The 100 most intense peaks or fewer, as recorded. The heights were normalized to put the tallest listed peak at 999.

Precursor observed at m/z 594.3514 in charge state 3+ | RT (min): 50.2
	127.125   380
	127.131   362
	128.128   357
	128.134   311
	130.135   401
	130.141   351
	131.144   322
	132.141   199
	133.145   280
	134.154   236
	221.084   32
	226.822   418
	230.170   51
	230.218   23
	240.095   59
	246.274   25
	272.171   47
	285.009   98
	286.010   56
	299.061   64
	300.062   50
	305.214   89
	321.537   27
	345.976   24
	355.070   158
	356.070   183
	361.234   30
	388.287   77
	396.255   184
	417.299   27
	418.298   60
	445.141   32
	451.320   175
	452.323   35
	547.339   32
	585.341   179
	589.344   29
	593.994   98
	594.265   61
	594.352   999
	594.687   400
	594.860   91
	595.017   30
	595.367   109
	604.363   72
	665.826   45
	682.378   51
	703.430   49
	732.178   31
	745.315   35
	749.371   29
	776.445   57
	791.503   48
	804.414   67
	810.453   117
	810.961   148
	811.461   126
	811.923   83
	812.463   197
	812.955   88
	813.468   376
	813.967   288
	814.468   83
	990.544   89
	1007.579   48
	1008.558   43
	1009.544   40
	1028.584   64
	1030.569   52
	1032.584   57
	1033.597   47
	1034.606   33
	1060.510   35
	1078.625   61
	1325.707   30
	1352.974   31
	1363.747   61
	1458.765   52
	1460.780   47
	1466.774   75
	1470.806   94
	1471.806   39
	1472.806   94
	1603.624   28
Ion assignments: y2 +PR (272.171) | y4 +SK(tmtpro) (791.503) | y4^2 (396.255) | y6 +TD (1007.579) | y7 +A (1078.625) | y8^2 +V (589.344) | y10 +GE (1363.747) | y10^2 (682.378) | b1 +(tmtpro)-L (418.298) | b3 +GE (604.363) | b4 +V (703.430) | b7 +ATD (990.544) | precursor^3 (594.352) | whole tag (305.214) | reporter (127.125) | reporter (127.131) | reporter (128.128) | reporter (128.134) | reporter (130.135) | reporter (130.141) | reporter (131.144) | reporter (132.141) | reporter (133.145) | reporter (134.154) | precursor^3 M+1 (594.687) | precursor^3 M+2 (595.017)
Peptide: (tmtpro)-LGEVATDSK(tmtpro)PR - 0.99
Modifications: a TMTpro tag on the N-terminus and a TMTpro tag on K9; Formula: C65[13C]14H135N17[15N]4O24; Matched intensity: 53%; Backbone bonds with an ion: 6 of 10; Measured neutral mass: 1780.032 Da

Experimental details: Digestion protease: trypsin. The peptides were measured on Orbitrap Fusion Lumos.